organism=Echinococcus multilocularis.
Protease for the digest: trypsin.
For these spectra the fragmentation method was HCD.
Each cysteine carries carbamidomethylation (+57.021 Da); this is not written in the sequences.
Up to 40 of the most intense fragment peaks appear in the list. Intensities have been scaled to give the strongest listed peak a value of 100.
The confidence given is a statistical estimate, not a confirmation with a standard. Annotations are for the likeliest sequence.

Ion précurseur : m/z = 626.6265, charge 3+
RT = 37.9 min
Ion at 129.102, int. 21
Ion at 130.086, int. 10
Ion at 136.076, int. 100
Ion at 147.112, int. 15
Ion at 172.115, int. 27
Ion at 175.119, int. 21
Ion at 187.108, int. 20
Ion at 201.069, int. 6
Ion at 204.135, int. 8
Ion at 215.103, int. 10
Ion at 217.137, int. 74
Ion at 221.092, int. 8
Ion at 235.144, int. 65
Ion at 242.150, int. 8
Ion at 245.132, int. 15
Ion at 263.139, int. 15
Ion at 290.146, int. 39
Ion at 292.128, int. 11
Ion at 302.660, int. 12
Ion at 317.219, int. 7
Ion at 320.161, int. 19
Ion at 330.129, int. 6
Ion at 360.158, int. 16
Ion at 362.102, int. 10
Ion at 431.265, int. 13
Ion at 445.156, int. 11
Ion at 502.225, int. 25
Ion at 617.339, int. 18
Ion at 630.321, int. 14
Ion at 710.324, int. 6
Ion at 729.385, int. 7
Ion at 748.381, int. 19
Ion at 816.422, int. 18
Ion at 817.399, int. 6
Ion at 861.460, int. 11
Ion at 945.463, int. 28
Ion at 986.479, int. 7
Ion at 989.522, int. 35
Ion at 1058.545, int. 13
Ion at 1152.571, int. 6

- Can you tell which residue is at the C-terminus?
  R = arginine.

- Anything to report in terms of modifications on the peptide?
  None.

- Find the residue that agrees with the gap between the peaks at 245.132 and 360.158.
  A residue mass of 115.027, that of aspartate (D), matches the observed gap of 115.026.

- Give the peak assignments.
  175.119,y1+
217.137,a2+
245.132,b2+
290.146,y2+
330.129,internal DVD
360.158,b3+
362.102,internal DDM
445.156,internal DVDD
502.225,y4+
630.321,y5+
710.324,y12++
729.385,y6+
816.422,y7+
945.463,y8+
1058.545,y9+

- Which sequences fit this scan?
  MLDVDDMIESVKPDDR
Certainty: 99%

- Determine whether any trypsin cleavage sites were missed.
  No site was missed.

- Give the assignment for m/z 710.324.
  m/z 710.324 corresponds to y12++, i.e. the last 12 residues (DDMIESVKPDDR), charge 2+.

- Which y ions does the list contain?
  y1, y2, y4, y5, y6, y7, y8, y9 and y12.